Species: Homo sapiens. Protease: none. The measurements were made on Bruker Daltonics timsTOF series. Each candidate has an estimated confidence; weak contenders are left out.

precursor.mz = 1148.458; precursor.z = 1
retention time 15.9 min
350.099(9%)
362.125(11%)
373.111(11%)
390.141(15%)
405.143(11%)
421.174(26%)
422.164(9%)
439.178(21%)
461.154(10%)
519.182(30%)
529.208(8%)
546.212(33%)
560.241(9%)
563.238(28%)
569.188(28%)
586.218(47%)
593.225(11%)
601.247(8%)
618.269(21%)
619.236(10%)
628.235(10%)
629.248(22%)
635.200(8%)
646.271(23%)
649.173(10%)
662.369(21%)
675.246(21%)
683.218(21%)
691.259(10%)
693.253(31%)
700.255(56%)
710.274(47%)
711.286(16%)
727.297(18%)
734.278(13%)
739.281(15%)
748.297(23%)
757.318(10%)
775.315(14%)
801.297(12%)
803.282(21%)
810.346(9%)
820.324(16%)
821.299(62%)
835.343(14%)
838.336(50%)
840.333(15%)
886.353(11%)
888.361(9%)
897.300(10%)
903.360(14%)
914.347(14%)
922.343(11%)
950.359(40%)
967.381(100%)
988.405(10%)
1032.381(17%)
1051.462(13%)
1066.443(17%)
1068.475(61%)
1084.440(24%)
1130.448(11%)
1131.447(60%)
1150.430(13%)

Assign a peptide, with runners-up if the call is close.
1. FSDVNM(+15.99)QEY	99%

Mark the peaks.
- int(NM(+15.99)Q), 390.141
- int(M(+15.99)QE), 405.143
- y3-H2O, 421.174
- y3, 439.178
- int(NM(+15.99)QE), 519.182
- b5-NH3, 546.212
- b5, 563.238
- y4-NH3, 569.188
- y4, 586.218
- b6-CH4SO, 646.271
- y5-NH3, 683.218
- b6-NH3, 693.253
- y5, 700.255
- b6, 710.274
- b6 iso1, 711.286
- a7, 810.346
- b7-H2O, 820.324
- b7-NH3, 821.299
- b7, 838.336
- y7, 914.347
- b8-NH3, 950.359
- b8, 967.381
- precursor-CH4SO, 1084.440
- precursor-H2O, 1130.448

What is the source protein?
Nuclear autoantigen Sp-100 (SP100, P23497), residues 126 to 134.

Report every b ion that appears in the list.
b5, b6, b7 and b8.

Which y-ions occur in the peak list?
y3, y4, y5 and y7.